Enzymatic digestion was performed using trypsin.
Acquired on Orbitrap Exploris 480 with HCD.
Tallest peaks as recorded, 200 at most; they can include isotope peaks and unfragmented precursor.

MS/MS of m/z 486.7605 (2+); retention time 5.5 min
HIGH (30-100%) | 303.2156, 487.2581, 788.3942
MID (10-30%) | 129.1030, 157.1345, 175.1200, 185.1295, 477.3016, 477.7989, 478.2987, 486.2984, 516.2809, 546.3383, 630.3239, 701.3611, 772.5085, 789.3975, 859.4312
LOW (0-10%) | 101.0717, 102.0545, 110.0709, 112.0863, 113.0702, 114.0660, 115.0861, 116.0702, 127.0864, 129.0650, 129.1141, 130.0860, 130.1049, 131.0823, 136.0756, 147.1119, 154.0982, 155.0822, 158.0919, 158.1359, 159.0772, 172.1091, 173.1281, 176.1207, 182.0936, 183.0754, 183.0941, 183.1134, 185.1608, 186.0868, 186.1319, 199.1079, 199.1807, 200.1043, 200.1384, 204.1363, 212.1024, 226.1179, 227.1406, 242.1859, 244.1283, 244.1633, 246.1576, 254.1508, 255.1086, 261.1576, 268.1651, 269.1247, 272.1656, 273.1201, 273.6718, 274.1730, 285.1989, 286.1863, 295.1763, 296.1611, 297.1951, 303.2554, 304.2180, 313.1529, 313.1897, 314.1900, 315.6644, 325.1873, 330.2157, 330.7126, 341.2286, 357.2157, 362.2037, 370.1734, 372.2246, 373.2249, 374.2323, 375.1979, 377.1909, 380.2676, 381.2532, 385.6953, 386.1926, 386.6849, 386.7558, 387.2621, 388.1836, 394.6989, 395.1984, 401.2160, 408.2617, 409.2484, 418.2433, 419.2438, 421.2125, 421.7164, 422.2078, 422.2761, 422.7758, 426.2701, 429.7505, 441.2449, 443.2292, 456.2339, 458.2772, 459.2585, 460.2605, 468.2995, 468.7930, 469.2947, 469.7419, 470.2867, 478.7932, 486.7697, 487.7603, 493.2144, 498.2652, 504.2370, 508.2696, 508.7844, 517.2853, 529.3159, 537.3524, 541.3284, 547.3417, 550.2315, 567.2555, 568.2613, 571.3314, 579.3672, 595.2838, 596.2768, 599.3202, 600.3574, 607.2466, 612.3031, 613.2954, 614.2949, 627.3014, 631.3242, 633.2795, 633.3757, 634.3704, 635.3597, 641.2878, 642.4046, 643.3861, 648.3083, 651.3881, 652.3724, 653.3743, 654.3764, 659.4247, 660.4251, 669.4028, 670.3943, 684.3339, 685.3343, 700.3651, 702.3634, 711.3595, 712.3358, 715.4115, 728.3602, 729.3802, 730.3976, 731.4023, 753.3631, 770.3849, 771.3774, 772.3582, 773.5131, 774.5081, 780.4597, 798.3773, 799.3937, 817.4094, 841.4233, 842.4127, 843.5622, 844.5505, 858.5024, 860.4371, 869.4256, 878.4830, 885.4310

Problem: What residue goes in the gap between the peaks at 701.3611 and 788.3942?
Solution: The spacing comes out at 87.0331. That corresponds to serine (S), residue mass 87.0320.

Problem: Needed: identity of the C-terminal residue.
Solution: Lysine (K).

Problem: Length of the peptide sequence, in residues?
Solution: Its length is 11 residues.

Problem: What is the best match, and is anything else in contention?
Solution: LASANGPTGGK
How sure: almost certain
Next best: n/a

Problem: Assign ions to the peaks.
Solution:
int. GP-CO	127.0864
y1-H2O	129.1030
y1-NH3	130.0860
y1-H2O iso1	130.1049
int. AS-CO	131.0823
y1	147.1119
int. GP	155.0822
a2	157.1345
int. AN-CO	158.0919
a2 iso1	158.1359
int. AS	159.0772
b2	185.1295
int. AN	186.0868
b2 iso1	186.1319
int. PT	199.1079
y2	204.1363
y3-NH3	244.1283
b3-H2O	254.1508
int. SAN-H2O	255.1086
y3	261.1576
int. NGP	269.1247
int. SAN	273.1201
int. GPTG	313.1529
y7(2+)	315.6644
b4-H2O	325.1873
y4	362.2037
int. NGPT	370.1734
y9-H2O(2+)	385.6953
y9(2+)	394.6989
y9(2+) iso1	395.1984
y10-H2O(2+)	421.2125
y10-H2O(2+) iso1	421.7164
y5-H2O	441.2449
y5	459.2585
y5 iso1	460.2605
y6-H2O	498.2652
y6	516.2809
y6 iso1	517.2853
y7-NH3	613.2954
y7-NH3 iso1	614.2949
y7	630.3239
y7 iso1	631.3242
y8-NH3	684.3339
y8-NH3 iso1	685.3343
y8	701.3611
y8 iso1	702.3634
y9-H2O	770.3849
y9	788.3942
y9 iso1	789.3975
y10-H2O	841.4233
y10-NH3	842.4127
y10	859.4312
y10 iso1	860.4371
Likely co-fragmented peptide: QALIKDKR, 2+, precursor 486.31. Ions: y1 175.1200, b2 200.1043, y2 303.2156, b3 313.1897, y3 418.2433, b4 426.2701, y4 546.3383, y5 659.4247, y6 772.5085